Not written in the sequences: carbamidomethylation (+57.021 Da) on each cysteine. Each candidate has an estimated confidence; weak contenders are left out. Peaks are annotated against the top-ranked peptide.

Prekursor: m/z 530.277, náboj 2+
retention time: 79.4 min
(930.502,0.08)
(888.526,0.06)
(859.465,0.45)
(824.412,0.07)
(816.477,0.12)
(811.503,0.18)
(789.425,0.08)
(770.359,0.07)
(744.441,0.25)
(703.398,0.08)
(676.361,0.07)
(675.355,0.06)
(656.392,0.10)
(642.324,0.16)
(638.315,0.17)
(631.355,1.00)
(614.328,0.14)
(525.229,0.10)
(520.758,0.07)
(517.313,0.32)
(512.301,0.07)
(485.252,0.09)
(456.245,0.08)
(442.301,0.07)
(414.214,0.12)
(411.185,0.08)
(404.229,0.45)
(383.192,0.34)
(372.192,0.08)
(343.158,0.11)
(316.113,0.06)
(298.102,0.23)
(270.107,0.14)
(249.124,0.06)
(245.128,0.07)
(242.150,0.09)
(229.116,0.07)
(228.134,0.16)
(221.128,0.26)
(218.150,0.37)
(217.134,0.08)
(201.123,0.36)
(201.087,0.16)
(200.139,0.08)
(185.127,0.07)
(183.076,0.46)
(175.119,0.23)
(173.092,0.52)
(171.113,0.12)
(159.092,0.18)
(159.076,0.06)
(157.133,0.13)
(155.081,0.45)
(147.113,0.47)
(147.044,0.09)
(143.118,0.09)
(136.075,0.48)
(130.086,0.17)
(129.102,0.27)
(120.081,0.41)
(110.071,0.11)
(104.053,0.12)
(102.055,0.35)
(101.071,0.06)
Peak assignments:
y1 +K	147.113
y2 +A	218.150
y3 +W	404.229
y4 +L	517.313
y5 +N	631.355
y6 +I	744.441
y7 +D	859.465
y8 +A	930.502
b2 +EA	201.087
b3 +D	316.113
y1-H2O	129.102
y1-NH3	130.086
y2-H2O	200.139
y2-NH3	201.123
y5-NH3	614.328
b2-H2O	183.076
b3-H2O	298.102
b4-H2O	411.185
b5-H2O	525.229
b6-H2O	638.315
a1	102.055
a2	173.092
int. IN	228.134
int. DI	229.116
int. DIN	343.158
int. NLW	414.214
int. DINL	456.245
int. NLWA	485.252
immonium W	159.092
Rank 1: EADINLWAK
ID confidence: confident
Modified residues: none; Theoretical neutral mass: 1058.5397 Da; Backbone bonds with an ion: 8 of 8; Observed mass: 1058.539 Da

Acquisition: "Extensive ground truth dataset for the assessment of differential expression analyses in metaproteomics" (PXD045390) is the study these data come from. The digesting enzyme was trypsin. The instrument was Orbitrap Exploris 480, and the fragmentation method was HCD.